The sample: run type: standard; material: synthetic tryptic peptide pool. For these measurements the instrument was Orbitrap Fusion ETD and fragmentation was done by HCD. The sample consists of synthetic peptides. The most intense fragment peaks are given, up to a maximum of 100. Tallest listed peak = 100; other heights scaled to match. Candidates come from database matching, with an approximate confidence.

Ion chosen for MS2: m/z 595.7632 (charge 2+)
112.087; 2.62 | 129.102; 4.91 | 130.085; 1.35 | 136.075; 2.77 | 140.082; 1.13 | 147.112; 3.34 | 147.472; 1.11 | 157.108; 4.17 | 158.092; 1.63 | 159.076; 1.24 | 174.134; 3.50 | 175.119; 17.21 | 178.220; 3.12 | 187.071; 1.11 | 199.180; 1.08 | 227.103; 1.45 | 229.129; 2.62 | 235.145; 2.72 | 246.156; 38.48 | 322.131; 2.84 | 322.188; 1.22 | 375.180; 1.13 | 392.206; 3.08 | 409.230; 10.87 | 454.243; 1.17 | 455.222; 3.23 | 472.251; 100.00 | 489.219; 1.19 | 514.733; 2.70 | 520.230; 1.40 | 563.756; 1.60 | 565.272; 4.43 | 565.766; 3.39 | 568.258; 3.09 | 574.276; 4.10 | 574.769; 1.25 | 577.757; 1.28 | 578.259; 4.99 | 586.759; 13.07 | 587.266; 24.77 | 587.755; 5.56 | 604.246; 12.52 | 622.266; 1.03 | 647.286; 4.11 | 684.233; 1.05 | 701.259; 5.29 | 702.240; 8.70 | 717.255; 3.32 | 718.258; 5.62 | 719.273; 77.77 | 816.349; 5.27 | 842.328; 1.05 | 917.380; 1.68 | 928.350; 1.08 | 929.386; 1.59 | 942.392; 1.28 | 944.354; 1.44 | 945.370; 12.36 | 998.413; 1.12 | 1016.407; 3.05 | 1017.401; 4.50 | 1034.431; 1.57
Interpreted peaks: {"175.12": "y1", "246.16": "y2", "472.25": "y4", "375.18": "b2", "489.22": "b3", "604.25": "b4", "719.27": "b5", "945.37": "b7", "1016.41": "b8", "157.11": "y1-H2O", "158.09": "y1-NH3", "229.13": "y2-NH3", "454.24": "y4-H2O", "455.22": "y4-NH3", "1017.40": "y8-NH3", "701.26": "b5-H2O", "702.24": "b5-NH3", "928.35": "b7-NH3", "917.38": "a7", "586.76": "precursor-H2O 2+", "227.10": "int. PE", "112.09": "R-NH3 immonium"}
Sequence: RW[Dioxidation]NDDPEAR
Confidence: probable
Formula: C48H71N17O19
Mass error: +0.5 ppm
Intensity explained: 70%
Neutral mass: 1189.512 Da